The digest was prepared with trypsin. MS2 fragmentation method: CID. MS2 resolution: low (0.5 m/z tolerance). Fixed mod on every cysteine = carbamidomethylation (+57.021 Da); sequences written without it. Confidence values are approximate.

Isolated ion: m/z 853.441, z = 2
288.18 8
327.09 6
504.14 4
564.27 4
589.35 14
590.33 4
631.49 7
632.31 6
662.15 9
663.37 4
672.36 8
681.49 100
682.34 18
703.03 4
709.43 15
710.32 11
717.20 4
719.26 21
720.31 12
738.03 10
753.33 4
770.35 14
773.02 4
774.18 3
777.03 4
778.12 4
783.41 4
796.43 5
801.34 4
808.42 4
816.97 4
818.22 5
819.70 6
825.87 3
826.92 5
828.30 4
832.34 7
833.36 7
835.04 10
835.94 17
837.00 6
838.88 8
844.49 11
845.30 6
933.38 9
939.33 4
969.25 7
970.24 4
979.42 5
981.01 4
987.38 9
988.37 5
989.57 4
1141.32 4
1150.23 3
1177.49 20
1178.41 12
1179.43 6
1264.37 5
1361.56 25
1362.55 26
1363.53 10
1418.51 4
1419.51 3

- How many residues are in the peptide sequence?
  Length: 16 residues.

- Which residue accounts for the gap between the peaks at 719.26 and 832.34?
  The peaks are 113.08 apart, matching leucine or isoleucine (L/I) with residue mass 113.08.

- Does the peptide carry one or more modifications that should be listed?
  Modifications to report: none.

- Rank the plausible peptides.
  SGSLPSPFTISQTDLR
Conf.: 99%
Close rivals: n/a

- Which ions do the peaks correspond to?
  288.18 is y2 | 327.09 is b4-H2O | 504.14 is y4 | 589.35 is y10^2 | 681.49 is y12^2 | 719.26 is y6 | 720.31 is y6 isotope | 738.03 is y13^2 | 832.34 is y7 | 844.49 is parent-H2O^2 | 933.38 is y8 | 987.38 is b10 | 988.37 is b10 isotope | 1177.49 is y10 | 1178.41 is y10 isotope | 1361.56 is y12 | 1362.55 is y12 isotope | 1418.51 is b14 | 1419.51 is b14 isotope

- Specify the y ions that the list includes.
  y2, y4, y6, y7, y8, y10, y12 and y13.

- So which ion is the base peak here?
  The ion at m/z 681.49 is y12^2, corresponding to the last 12 residues (PSPFTISQTDLR), charge 2+.

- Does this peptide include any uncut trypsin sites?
  No missed sites.